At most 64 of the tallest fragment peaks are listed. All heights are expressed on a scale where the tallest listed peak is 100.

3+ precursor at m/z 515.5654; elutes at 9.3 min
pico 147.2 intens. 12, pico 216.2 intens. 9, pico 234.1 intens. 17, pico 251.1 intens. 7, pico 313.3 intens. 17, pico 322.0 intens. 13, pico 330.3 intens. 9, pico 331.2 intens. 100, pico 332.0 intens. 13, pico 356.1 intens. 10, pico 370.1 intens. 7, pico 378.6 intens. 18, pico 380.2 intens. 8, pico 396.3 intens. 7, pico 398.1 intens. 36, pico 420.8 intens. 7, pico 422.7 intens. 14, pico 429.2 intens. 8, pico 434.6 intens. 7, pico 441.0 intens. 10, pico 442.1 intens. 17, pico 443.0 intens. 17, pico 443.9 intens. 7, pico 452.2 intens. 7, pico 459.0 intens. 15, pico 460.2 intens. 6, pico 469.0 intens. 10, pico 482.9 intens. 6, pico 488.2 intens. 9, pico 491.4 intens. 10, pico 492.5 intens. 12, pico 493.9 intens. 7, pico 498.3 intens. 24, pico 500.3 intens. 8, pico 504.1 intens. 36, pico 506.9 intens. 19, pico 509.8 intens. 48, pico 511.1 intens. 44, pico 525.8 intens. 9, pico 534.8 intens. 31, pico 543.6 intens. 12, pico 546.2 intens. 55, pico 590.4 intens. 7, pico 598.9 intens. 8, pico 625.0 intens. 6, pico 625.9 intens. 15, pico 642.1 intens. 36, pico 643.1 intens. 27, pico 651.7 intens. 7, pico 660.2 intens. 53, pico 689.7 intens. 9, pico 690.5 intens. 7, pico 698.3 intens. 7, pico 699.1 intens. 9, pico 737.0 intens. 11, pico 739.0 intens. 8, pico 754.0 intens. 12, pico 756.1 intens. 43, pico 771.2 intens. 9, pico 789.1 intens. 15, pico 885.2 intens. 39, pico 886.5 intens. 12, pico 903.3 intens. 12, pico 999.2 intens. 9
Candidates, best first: {"MEHIMNENSQPSK": "firm"}
Calculated mass: 1543.6759 Da; Backbone bonds with an ion: 10 of 12; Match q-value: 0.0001; Protein match: Small integral membrane protein 24 (Smim24, Q0VG18); Location: 70-82
Fragment ions: 147.2 y1; 234.1 y2; 331.2 y3; 459.0 y4; 546.2 y5; 660.2 y6; 789.1 y7; 903.3 y8; 452.2 y8²⁺; 398.1 b3; 511.1 b4; 642.1 b5; 756.1 b6; 378.6 b6²⁺; 885.2 b7; 999.2 b8; 500.3 b8²⁺; 543.6 b9²⁺; 442.1 y4-NH3; 698.3 y12-H2O²⁺; 534.8 b9-H2O²⁺; 598.9 b10-H2O²⁺; 509.8 p-H2O³⁺

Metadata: Digest: trypsin. These are HCD spectra acquired on Orbitrap Fusion Lumos. MS2 resolution: low (0.5 m/z tolerance).